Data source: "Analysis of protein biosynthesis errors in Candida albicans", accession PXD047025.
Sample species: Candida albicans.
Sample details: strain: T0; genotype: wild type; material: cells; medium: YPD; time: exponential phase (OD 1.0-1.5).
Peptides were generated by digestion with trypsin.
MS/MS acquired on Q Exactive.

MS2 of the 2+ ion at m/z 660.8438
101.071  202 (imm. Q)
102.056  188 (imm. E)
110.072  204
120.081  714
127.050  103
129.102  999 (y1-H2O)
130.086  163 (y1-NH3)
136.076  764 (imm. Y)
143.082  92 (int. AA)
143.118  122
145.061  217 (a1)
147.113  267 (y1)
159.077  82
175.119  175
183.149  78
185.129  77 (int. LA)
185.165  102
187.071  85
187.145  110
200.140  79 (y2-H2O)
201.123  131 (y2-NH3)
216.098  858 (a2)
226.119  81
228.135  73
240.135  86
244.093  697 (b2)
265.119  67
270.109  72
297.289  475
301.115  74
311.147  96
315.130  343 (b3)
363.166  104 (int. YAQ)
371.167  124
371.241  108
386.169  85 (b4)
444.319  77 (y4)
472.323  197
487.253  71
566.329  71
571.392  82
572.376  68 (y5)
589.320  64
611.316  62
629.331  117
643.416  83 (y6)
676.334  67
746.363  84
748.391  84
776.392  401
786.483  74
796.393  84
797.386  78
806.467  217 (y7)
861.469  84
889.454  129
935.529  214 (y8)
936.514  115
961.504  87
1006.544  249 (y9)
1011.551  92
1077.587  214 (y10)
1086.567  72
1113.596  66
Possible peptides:
  D[Carbamidomethyl]AAAEYAQLLAK 50%
  [Carbamidomethyl]-DAAAEYAQLLAK 20%
These differ only in where the modification sits.